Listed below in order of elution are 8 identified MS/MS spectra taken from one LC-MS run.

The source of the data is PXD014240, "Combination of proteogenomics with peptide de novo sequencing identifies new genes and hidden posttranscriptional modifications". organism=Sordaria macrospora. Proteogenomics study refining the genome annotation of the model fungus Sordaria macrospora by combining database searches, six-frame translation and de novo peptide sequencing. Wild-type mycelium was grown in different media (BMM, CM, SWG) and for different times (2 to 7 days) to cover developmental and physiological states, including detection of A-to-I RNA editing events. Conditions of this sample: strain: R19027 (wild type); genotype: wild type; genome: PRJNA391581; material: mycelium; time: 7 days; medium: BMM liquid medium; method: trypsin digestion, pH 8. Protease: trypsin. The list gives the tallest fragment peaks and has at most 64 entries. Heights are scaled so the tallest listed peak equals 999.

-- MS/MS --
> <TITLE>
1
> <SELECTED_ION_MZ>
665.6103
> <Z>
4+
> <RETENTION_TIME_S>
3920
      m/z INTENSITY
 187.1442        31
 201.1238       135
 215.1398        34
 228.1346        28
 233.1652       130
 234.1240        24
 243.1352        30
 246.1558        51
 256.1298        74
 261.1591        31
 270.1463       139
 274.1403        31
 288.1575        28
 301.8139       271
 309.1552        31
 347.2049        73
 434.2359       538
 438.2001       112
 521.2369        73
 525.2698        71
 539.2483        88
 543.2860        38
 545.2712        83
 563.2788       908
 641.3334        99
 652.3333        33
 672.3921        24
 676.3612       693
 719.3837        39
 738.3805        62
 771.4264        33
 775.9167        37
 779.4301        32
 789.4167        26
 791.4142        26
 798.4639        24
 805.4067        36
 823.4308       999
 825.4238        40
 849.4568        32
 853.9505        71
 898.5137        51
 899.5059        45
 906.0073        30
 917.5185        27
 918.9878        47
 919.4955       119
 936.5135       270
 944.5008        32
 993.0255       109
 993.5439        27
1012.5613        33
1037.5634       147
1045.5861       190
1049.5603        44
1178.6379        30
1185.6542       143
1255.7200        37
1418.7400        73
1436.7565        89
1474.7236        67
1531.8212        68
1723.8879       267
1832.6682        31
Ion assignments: y2 246.1558, y3 347.2049, y4 434.2359, y5 563.2788, y6 676.3612, y7 823.4308, y8 936.5135, y9 1037.5634, y21+++ 791.4142, b3 288.1575, b11 1185.6542, b16 1723.8879, b17++ 918.9878, y5-H2O 545.2712, y7-H2O 805.4067, y8-NH3 919.4955, y15-H2O++ 849.4568, b3-H2O 270.1463, b6-H2O 543.2860, b8-H2O 789.4167, b16-NH3++ 853.9505, TL-CO internal 187.1442, SI internal 201.1238, TL internal 215.1398, LF-CO internal 233.1652, LE internal 243.1352, SSV-H2O internal 256.1298, LF internal 261.1591, SSV internal 274.1403, PPN internal 309.1552, PPNE internal 438.2001, PPNET internal 539.2483, PPNETL internal 652.3333
Candidate: SSISSVVFHKLPPNETLFLESTAR
Estimated confidence: 90%
Precursor mass error: +3.9 ppm; Measured neutral mass: 2658.412 Da

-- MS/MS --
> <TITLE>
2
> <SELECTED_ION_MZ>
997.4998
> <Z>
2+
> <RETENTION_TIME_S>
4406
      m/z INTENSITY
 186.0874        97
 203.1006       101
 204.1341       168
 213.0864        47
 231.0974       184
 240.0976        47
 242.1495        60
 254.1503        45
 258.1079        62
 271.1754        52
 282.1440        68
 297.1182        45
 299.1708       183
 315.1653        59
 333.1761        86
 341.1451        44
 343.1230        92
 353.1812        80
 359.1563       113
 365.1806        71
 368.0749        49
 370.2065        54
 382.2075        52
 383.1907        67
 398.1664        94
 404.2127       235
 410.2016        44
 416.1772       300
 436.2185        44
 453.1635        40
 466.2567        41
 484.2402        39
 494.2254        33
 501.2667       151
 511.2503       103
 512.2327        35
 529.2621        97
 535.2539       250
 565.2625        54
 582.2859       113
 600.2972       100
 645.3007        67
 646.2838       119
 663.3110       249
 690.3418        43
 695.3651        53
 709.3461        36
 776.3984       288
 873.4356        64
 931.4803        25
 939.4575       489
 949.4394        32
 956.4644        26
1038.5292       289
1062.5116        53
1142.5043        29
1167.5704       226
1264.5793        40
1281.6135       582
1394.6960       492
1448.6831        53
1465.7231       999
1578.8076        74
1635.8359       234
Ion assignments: y2 204.1341, y3 333.1761, y4 404.2127, y5 535.2539, y6 663.3110, y7 776.3984, y8 939.4575, y9 1038.5292, y10 1167.5704, y11 1281.6135, y12 1394.6960, y13 1465.7231, y14 1578.8076, y15 1635.8359, b2 231.0974, b3 359.1563, b4 416.1772, b5 529.2621, b6 600.2972, b9 956.4644, y3-H2O 315.1653, y6-H2O 645.3007, y6-NH3 646.2838, y11-NH3 1264.5793, b2-H2O 213.0864, b3-H2O 341.1451, b4-H2O 398.1664, b5-H2O 511.2503, b5-NH3 512.2327, b6-H2O 582.2859, b7-H2O 695.3651, a2 203.1006, a5 501.2667, QG internal 186.0874, EQ-H2O internal 240.0976, LQ internal 242.1495, EQ internal 258.1079, QGI internal 299.1708, QGIA internal 370.2065
Candidate: TEQGIALNEVYLQMAEGK
Estimated confidence: 99%
Precursor mass error: +1.2 ppm; Measured neutral mass: 1992.985 Da

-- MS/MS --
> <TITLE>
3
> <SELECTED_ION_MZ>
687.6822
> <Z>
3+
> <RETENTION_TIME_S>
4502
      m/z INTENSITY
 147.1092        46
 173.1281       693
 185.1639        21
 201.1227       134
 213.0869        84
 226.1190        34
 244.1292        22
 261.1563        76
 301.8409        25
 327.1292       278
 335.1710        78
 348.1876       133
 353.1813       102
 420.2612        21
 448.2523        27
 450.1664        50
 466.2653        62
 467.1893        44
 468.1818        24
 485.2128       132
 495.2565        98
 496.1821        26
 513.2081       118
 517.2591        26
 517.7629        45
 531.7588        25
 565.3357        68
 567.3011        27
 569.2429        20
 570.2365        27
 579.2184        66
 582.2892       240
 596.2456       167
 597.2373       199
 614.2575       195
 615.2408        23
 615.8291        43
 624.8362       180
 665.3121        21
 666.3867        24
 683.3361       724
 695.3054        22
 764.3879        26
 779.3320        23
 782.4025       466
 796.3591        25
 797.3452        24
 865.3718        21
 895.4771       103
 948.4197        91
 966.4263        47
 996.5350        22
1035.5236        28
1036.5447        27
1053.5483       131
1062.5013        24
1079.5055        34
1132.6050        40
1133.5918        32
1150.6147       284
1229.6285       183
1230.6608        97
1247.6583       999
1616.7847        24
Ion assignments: y2 261.1563, y3 348.1876, y4 495.2565, y5 582.2892, y6 683.3361, y7 782.4025, y8 895.4771, y8++ 448.2523, y9 996.5350, y10 1053.5483, y11 1150.6147, y12 1247.6583, b2 201.1227, y2-NH3 244.1292, y7-H2O 764.3879, y10-NH3 1036.5447, y11-H2O 1132.6050, y11-NH3 1133.5918, y11-NH3++ 567.3011, y12-NH3++ 615.8291, b6-H2O 695.3054, b7-H2O 796.3591, b7-NH3 797.3452, a2 173.1281, PD internal 213.0869, PDN internal 327.1292, TPPG internal 353.1813, PPGTL internal 466.2653, PDNW internal 513.2081, PPGTLV internal 565.3357, PDNWT internal 614.2575
Candidate: SIPDNWTPPGTLVTSFSNK
Estimated confidence: 99%
Precursor mass error: +1.6 ppm; Measured neutral mass: 2060.025 Da

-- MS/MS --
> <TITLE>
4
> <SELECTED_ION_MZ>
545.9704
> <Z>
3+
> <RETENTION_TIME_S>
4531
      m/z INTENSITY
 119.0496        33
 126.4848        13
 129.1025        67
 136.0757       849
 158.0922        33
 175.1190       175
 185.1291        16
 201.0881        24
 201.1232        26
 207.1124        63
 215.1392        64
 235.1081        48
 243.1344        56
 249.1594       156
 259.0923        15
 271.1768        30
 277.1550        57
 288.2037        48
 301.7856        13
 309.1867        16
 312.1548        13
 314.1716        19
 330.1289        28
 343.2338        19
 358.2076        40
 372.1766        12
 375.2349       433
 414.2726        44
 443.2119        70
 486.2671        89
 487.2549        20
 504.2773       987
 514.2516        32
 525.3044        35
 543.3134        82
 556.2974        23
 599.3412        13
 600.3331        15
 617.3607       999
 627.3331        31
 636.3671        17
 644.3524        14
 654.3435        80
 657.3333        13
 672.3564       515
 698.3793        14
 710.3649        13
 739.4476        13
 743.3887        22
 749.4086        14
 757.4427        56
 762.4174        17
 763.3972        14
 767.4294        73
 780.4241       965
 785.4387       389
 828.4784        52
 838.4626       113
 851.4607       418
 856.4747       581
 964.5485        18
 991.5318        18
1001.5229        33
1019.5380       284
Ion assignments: y1 175.1190, y2 288.2037, y3 375.2349, y4 504.2773, y5 617.3607, y5++ 309.1867, y6 780.4241, y7 851.4607, y8 964.5485, b3 343.2338, b4 414.2726, b5 543.3134, b6 672.3564, b7 785.4387, b8 856.4747, b9 1019.5380, y1-NH3 158.0922, y2-NH3 271.1768, y3-NH3 358.2076, y4-H2O 486.2671, y4-NH3 487.2549, y5-NH3 600.3331, y6-H2O 762.4174, y6-NH3 763.3972, b5-H2O 525.3044, b6-H2O 654.3435, b7-H2O 767.4294, b8-H2O 838.4626, b9-H2O 1001.5229, a7 757.4427, a8 828.4784, LA internal 185.1291, AE internal 201.0881, SL internal 201.1232, AY-CO internal 207.1124, TL internal 215.1392, AY internal 235.1081, EL internal 243.1344, YL-CO internal 249.1594, EE internal 259.0923, YL internal 277.1550, LAE internal 314.1716, AEE internal 330.1289, EEL internal 372.1766, LAEE internal 443.2119, imm. Y 136.0757
Candidate: KTLAEELAYLESLR
Estimated confidence: 99%
Precursor mass error: +0.9 ppm; Measured neutral mass: 1634.889 Da

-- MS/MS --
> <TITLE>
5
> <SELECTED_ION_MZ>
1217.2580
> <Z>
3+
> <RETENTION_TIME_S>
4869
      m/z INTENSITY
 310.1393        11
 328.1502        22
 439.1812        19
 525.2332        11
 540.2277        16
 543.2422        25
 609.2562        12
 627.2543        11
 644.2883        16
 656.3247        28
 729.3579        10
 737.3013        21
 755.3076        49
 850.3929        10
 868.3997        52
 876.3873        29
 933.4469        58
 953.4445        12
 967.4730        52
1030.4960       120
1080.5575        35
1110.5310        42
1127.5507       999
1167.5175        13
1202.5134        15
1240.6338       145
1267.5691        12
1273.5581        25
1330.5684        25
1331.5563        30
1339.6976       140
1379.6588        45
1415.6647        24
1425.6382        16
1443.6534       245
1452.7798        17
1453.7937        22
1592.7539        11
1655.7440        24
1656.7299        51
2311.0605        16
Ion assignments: y8 933.4469, y9 1030.4960, y10 1127.5507, y11 1240.6338, y12 1339.6976, y13 1452.7798, b6 729.3579, b7 876.3873, b10 1202.5134, b11 1273.5581, b12 1330.5684, b13 1443.6534, b15 1655.7440, b21 2311.0605, y10-NH3 1110.5310, b13-CH4SO 1379.6588, b13-H2O 1425.6382, b16-NH3++ 868.3997, a13 1415.6647, PDP internal 310.1393, PET internal 328.1502, PDPE internal 439.1812, PDPET internal 540.2277, PETSQ internal 543.2422, PETSQI internal 656.3247, y13 isotope 1453.7937
Candidate: LYSLHDM(ox)PDNAGIPDPETSQIVLPPPMNLSSER
Estimated confidence: 90%
Precursor mass error: +2.2 ppm; Measured neutral mass: 3648.752 Da

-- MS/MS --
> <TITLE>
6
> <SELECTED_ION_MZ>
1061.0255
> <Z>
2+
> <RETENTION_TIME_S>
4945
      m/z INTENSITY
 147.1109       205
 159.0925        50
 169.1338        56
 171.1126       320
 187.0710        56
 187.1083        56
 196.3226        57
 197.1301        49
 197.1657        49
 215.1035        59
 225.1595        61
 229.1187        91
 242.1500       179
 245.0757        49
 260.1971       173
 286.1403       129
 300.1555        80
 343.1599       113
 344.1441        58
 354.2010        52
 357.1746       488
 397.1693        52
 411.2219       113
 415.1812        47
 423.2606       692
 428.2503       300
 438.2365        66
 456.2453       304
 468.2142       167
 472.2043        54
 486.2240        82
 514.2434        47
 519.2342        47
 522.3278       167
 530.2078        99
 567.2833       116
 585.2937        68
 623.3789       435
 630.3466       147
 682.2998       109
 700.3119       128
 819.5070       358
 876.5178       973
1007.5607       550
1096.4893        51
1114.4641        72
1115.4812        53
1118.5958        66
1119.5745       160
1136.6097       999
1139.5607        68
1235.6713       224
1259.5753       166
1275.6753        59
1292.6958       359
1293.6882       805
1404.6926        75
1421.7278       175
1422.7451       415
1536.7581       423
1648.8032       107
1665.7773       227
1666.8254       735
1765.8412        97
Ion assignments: y1 147.1109, y2 260.1971, y3 423.2606, y4 522.3278, y5 623.3789, y7 819.5070, y8 876.5178, y9 1007.5607, y10 1136.6097, y11 1235.6713, y12 1292.6958, y13 1421.7278, y14 1536.7581, y15 1665.7773, b2 171.1126, b3 242.1500, b4 357.1746, b5 456.2453, b6 585.2937, b7 700.3119, y10-H2O 1118.5958, y10-NH3 1119.5745, y12-NH3 1275.6753, y13-NH3 1404.6926, y15-NH3 1648.8032, b5-H2O 438.2365, b6-H2O 567.2833, b7-H2O 682.2998, b11-H2O 1096.4893, a5 428.2503, PV-CO internal 169.1338, AD internal 187.0710, DV-CO internal 187.1083, PV internal 197.1301, DV internal 215.1035, VE internal 229.1187, ED internal 245.0757, ADV internal 286.1403, LAD internal 300.1555, DVE internal 344.1441, ADVE internal 415.1812
Candidate: GLADVEDEGVEMGPVTVYLK
Estimated confidence: 99%
Precursor mass error: +0.8 ppm; Measured neutral mass: 2120.036 Da

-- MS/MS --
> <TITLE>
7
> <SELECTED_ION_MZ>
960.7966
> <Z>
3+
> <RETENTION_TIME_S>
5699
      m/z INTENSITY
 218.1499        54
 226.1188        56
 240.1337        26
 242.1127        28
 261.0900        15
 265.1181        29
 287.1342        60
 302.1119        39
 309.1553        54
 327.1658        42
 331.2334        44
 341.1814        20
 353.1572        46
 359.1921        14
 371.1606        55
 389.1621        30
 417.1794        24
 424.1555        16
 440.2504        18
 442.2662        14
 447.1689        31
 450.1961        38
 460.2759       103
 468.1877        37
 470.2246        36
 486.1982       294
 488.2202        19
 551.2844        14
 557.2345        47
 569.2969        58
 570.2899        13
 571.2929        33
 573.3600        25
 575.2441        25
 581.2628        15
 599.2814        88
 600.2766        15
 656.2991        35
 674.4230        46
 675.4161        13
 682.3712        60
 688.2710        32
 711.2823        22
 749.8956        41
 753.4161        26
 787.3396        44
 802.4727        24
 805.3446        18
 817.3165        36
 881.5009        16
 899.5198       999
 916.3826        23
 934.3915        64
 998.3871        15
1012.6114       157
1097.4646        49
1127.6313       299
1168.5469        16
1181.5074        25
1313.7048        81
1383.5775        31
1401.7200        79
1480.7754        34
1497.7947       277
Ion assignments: y2 218.1499, y3 331.2334, y4 460.2759, y5 573.3600, y7 802.4727, y8 899.5198, y9 1012.6114, y10 1127.6313, y11 1313.7048, y13 1497.7947, b4 359.1921, b8 934.3915, b9 1097.4646, b12 1383.5775, y4-H2O 442.2662, y8-H2O 881.5009, y13-NH3 1480.7754, b3-H2O 240.1337, b4-H2O 341.1814, b5-H2O 470.2246, b6-H2O 656.2991, b7-H2O 787.3396, b8-H2O 916.3826, QP internal 226.1188, ME internal 261.0900, YT internal 265.1181, TGQ internal 287.1342, WD internal 302.1119, PQT-H2O internal 309.1553, PQT internal 327.1658, TEW internal 417.1794, MEY internal 424.1555, LPQT internal 440.2504, EWM internal 447.1689, YTGQ internal 450.1961, PSWD internal 486.1982, PSWDL internal 599.2814
Candidate: VSATEWMEYTGQPSWDLPQTIELAK
Estimated confidence: 99%
Precursor mass error: -0.3 ppm; Measured neutral mass: 2879.368 Da

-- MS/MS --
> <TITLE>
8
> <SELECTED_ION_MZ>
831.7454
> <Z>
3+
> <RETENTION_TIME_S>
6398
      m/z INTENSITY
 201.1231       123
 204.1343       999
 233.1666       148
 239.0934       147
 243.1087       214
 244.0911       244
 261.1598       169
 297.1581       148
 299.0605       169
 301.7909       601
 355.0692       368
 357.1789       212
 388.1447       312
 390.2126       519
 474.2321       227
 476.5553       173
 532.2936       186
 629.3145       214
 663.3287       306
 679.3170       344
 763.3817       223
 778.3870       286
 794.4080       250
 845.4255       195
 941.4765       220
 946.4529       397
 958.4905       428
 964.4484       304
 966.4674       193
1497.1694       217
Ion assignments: y2 204.1343, y3 390.2126, y5 532.2936, y6 679.3170, y7 778.3870, b3 243.1087, b9 958.4905, y8-NH3++ 474.2321, b8-NH3 794.4080, b9-NH3 941.4765, IF-CO internal 233.1666, DQ internal 244.0911, IF internal 261.1598, DQI internal 357.1789, ASND internal 388.1447
Candidate: ANGVDQIIFIASNDAWVM(ox)AAWGK
Estimated confidence: 90%
Precursor mass error: -0.6 ppm; Measured neutral mass: 2492.214 Da